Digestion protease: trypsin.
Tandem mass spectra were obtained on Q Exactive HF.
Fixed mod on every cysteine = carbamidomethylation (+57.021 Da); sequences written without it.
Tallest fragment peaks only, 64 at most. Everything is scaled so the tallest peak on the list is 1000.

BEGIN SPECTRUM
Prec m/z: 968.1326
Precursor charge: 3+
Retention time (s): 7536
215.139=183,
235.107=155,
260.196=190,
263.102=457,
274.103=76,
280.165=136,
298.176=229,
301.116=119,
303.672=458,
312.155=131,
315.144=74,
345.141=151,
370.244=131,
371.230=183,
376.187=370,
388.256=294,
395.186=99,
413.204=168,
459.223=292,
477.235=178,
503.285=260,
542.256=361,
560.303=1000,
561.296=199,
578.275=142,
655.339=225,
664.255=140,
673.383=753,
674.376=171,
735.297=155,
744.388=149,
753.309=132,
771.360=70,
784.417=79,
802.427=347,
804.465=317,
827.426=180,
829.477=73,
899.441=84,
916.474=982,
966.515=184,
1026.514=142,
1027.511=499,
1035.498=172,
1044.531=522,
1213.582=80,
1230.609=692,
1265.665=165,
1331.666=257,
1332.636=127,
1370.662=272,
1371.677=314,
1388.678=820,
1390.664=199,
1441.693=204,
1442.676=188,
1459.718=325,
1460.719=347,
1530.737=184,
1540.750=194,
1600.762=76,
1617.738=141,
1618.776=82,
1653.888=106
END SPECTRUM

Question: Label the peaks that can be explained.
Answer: 260.196 [y2]; 388.256 [y3]; 503.285 [y4]; 560.303 [y5]; 673.383 [y6]; 802.427 [y7]; 916.474 [y8]; 1044.531 [y9]; 1230.609 [y10]; 1331.666 [y11]; 1388.678 [y12]; 1459.718 [y13]; 1530.737 [y14]; 1213.582 [y23²⁺]; 263.102 [b2]; 376.187 [b3]; 477.235 [b4]; 578.275 [b5]; 1035.498 [b10]; 370.244 [y3-H2O]; 371.230 [y3-NH3]; 784.417 [y7-H2O]; 899.441 [y8-NH3]; 1026.514 [y9-H2O]; 1027.511 [y9-NH3]; 1370.662 [y12-H2O]; 1441.693 [y13-H2O]; 1442.676 [y13-NH3]; 1600.762 [y15-NH3]; 459.223 [b4-H2O]; 744.388 [b7-H2O]; 235.107 [a2]; 215.139 [internal LT]; 274.103 [internal TGD]; 301.116 [internal GDQ]; 315.144 [internal WQ]; 345.141 [internal ATGD]; 1371.677 [y12-H2O 13C]; 1460.719 [y13 13C]

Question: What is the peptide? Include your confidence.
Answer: FDLTTIATGDYSSAAGTWQNELGDQLK, probability 99%

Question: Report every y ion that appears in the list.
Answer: y2, y3, y4, y5, y6, y7, y8, y9, y10, y11, y12, y13, y14 and y23.